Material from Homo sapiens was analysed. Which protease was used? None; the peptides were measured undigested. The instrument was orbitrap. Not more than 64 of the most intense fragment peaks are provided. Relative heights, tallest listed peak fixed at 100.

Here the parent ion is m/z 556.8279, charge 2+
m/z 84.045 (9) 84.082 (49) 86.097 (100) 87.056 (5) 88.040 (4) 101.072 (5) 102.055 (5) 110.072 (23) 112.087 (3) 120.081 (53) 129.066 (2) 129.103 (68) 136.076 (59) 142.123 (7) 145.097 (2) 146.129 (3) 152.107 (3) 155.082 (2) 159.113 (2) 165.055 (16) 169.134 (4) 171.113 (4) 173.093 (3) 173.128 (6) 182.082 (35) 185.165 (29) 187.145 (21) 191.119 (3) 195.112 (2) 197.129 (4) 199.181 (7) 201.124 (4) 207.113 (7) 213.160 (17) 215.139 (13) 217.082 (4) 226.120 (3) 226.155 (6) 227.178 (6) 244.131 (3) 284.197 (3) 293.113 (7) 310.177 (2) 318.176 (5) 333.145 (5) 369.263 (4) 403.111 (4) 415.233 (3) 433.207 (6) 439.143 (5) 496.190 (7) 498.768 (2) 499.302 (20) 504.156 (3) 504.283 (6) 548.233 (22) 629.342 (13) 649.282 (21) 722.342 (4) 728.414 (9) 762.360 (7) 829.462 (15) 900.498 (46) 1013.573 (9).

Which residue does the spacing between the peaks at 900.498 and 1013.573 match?
gap=113.075; residue=leucine or isoleucine (L/I); residue mass=113.084

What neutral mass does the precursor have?
With 1.00728 as the proton mass, (m/z − 1.00728) × 2 = 1111.641 Da.

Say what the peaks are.
182.082,y1
629.342,y4
728.414,y5
829.462,y6
415.233,y6++
900.498,y7
1013.573,y8
213.160,b2
284.197,b3
185.165,a2
145.097,internal-AT-CO
155.082,internal-AT-H2O
173.093,internal-AT
173.128,internal-TV-CO
201.124,internal-TV
84.082,K-NH3 immonium
86.097,L/I immonium
112.087,R-NH3 immonium
136.076,Y immonium

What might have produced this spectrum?
VLATVKRYY (confidence 99%)

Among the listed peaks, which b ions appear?
b2 and b3.

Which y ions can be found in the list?
y1, y4, y5, y6, y7 and y8.